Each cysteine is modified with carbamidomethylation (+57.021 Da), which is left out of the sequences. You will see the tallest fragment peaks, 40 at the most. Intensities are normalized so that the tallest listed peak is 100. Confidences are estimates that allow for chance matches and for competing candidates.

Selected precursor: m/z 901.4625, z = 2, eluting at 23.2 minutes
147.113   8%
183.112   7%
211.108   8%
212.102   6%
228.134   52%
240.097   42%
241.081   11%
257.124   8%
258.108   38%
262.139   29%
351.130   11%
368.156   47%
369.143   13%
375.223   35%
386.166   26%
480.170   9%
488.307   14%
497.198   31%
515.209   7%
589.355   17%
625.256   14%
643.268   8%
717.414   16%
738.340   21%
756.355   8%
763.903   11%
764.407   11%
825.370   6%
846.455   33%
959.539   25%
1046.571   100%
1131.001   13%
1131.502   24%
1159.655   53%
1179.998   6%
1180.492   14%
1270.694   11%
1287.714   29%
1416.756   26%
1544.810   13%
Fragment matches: 147.113 y1; 240.097 b2-H2O; 241.081 b2-NH3; 257.124 int QQ; 258.108 b2; 262.139 y2; 368.156 b3-H2O; 369.143 b3-NH3; 375.223 y3; 386.166 b3; 488.307 y4; 497.198 b4-H2O; 515.209 b4; 589.355 y5; 625.256 b5-H2O; 643.268 b5; 717.414 y6; 738.340 b6-H2O; 756.355 b6; 763.903 y13-H2O^2; 764.407 y13-H2O^2+i; 825.370 b7-H2O; 846.455 y7; 959.539 y8; 1046.571 y9; 1159.655 y10; 1270.694 y11-NH3; 1287.714 y11; 1416.756 y12; 1544.810 y13
Rank 1: EQQEQLSLQ(deam)QTIIDK
Certainty: high, 98%
Other possibilities: n/a
Elemental formula: C76H128N20O30 | Precursor error: -0.0 ppm | Matched intensity: 83% | Protein match: TRAF family member-associated NF-kappa-B activator (TANK, Q92844) | Species: Homo sapiens | Order taken from the database: E1-Q2

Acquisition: Species: Homo sapiens. Recorded for this sample: strain: HEK293T; material: virus-like particles; genotype: GAG-TANK bait. Protease: trypsin. Fragmentation method: HCD.